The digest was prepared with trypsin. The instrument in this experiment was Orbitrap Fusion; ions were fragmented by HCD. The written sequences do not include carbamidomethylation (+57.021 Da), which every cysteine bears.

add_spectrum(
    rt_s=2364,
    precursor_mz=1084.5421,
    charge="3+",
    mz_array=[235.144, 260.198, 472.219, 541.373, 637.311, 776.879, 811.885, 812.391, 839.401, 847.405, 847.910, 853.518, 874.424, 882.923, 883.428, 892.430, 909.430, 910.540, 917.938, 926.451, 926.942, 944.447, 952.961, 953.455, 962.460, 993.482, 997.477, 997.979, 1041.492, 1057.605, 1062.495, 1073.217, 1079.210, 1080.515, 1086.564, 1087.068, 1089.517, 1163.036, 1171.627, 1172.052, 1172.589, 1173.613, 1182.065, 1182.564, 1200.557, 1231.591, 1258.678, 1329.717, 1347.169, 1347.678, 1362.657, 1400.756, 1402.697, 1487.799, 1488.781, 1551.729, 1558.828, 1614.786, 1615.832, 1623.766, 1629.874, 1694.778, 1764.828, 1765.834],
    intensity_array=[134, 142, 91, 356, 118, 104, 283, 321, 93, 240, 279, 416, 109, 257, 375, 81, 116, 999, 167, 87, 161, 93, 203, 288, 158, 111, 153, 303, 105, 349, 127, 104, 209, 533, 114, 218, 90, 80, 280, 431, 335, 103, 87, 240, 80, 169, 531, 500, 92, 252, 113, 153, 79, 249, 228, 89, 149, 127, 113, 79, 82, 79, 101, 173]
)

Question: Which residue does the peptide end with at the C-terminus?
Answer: Lysine, symbol K.

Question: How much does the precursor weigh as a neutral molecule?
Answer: 3250.604 Da, where the mass equals 3 times (m/z − 1.00728).

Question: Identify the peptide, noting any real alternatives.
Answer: FFEGRPSATSPPYNAAASAASNFGPTNPALLK
ID confidence: 0.99

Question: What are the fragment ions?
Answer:
910.540 y_9
1080.515 b_10
1258.678 y_12
1329.717 y_13
853.518 y_8
883.428 b_17^2 M+1
541.373 y_5
1057.605 y_10
812.391 b_15^2 M+1
997.979 b_20^2 M+1
953.455 b_19-NH3^2
811.885 b_15^2
847.910 b_16^2 M+1
882.923 b_17^2
1487.799 y_15
847.405 b_16^2
1087.068 y_22^2 M+1
952.961 b_19-H2O^2
1765.834 b_17 M+1
1400.756 y_14
997.477 b_20^2
1558.828 y_16
260.198 y_2
1062.495 b_10-H2O
637.311 b_5
1086.564 y_22^2
993.482 b_9
874.424 b_8-H2O
1764.828 b_17
472.219 internal PPYN
1551.729 b_14
1629.874 y_17
892.430 b_8
1163.036 b_23-NH3^2

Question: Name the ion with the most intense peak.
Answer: m/z 910.540, ion y_9, the last 9 residues (GPTNPALLK), charge 1+.

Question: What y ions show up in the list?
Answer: y2, y5, y8, y9, y10, y12, y13, y14, y15, y16, y17 and y22.

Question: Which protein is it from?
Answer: Potassium-transporting ATPase KdpC subunit (kdpC1, A0A0D8FU99), residues 66 to 97.